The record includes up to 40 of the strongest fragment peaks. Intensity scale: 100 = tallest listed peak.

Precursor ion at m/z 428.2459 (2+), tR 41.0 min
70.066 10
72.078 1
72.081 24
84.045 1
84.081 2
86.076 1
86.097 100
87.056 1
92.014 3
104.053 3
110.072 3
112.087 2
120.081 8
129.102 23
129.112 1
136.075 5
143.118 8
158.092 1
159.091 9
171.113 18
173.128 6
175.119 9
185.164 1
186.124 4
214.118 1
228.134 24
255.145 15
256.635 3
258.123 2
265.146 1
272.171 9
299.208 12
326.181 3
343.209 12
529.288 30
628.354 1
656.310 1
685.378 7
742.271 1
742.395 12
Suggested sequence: LGGVWAPR
Probability correct: 99%
Alternatives: none in contention
Mass error: +1.1 ppm | Share of listed intensity explained: 80% | Cleavages seen: 7 of 7 | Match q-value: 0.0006 | Taxon: Phaeocystis antarctica | Measured neutral mass: 854.477 Da
Fragment ions: immonium P at 70.066; immonium V at 72.081; immonium L/I at 86.097; immonium R-NH3 at 112.087; immonium R at 129.112; a2 at 143.118; y1-NH3 at 158.092; immonium W at 159.091; b2 at 171.113; y1 at 175.119; internal GGV at 214.118; b3 at 228.134; y2-NH3 at 255.145; y4-NH3 2+ at 256.635; internal WA at 258.123; y4 2+ at 265.146; y2 at 272.171; y3-NH3 at 326.181; y3 at 343.209; y4 at 529.288; y5 at 628.354; y6 at 685.378; y7 at 742.395

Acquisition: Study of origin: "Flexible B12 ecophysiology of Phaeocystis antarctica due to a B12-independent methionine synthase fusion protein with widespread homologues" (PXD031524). This one is from Phaeocystis antarctica. Enzyme used for proteolysis: trypsin. The data come from Q Exactive.